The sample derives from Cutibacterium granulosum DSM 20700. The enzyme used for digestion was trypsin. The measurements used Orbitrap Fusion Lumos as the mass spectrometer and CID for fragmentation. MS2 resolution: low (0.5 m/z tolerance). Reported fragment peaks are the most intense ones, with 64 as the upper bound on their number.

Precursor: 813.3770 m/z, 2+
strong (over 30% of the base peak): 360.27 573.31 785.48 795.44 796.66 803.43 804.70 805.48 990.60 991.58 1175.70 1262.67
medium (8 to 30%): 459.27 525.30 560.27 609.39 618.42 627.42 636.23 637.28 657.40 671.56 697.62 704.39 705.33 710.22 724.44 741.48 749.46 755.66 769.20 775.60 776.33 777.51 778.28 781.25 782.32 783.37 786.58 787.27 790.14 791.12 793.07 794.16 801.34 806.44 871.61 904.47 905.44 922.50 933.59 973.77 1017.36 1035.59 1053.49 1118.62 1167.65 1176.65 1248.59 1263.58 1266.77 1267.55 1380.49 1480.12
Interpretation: MTMSGQGQTMNVNVK
Estimated confidence: very strong, 99%
Other contenders: none
Error: +1.4 ppm; Intensity explained: 57%; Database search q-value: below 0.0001; Observed mass: 1624.739 Da
Annotated peaks: y3 (360.27) | y4 (459.27) | y5 (573.31) | y6 (704.39) | y7 (805.48) | y8 (933.59) | y9 (990.60) | y10 (1118.62) | y11 (1175.70) | y12 (1262.67) | y13(2+) (697.62) | b6 (636.23) | b9 (922.50) | b10 (1053.49) | b11 (1167.65) | b12 (1266.77) | b13 (1380.49) | b6-H2O (618.42) | b8-H2O (803.43) | b9-H2O (904.47) | b10-H2O (1035.59) | b12-H2O (1248.59) | precursor-H2O(2+) (804.70) | y6 M+1 (705.33) | y7 M+1 (806.44) | y9 M+1 (991.58) | y11 M+1 (1176.65) | y12 M+1 (1263.58)